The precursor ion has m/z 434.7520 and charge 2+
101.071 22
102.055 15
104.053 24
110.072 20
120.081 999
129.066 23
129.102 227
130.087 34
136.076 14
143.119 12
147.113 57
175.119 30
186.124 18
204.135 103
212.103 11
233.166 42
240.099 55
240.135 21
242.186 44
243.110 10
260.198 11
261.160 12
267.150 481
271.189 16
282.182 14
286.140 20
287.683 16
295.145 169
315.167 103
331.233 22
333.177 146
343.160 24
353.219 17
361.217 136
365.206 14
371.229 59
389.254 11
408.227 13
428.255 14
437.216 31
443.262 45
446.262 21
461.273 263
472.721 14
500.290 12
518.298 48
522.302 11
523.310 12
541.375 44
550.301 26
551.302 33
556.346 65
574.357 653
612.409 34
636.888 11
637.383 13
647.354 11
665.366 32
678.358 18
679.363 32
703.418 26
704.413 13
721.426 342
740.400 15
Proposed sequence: FFIKEGK
Posterior probability: 0.99
Other possibilities: none found
Elemental formula: C43H65N9O10 | Precursor neutral mass: 867.489 Da | Order not fixed by the main ion series: none
Identified fragments: 120.081 (F immonium) | 574.357 (y5) | 267.150 (a2) | 721.426 (y6) | 461.273 (y4) | 129.102 (y1-H2O) | 295.145 (b2) | 333.177 (y3) | 361.217 (y6²⁺) | 204.135 (y2) | 315.167 (y3-H2O) | 556.346 (y5-H2O) | 371.229 (internal IKE) | 147.113 (y1) | 518.298 (internal FIKE) | 443.262 (y4-H2O) | 242.186 (internal IK) | 233.166 (internal FI-CO) | 130.087 (y1-NH3) | 665.366 (b5) | 703.418 (y6-H2O) | 186.124 (y2-H2O) | 353.219 (internal IKE-H2O) | 287.683 (y5²⁺) | 102.055 (E immonium) | 408.227 (b3) | 261.160 (internal FI) | 647.354 (b5-H2O) | 389.254 (internal FIK)

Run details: The study's record names Nitratidesulfovibrio vulgaris str. Hildenborough and Methanococcus maripaludis S2. Conditions of this sample: treatment: monoculture; material: whole cells; medium: CCMA medium, anaerobic, 37 °C; time: stationary phase. The proteins had been digested by trypsin. Instrument: Orbitrap Exploris 480, HCD.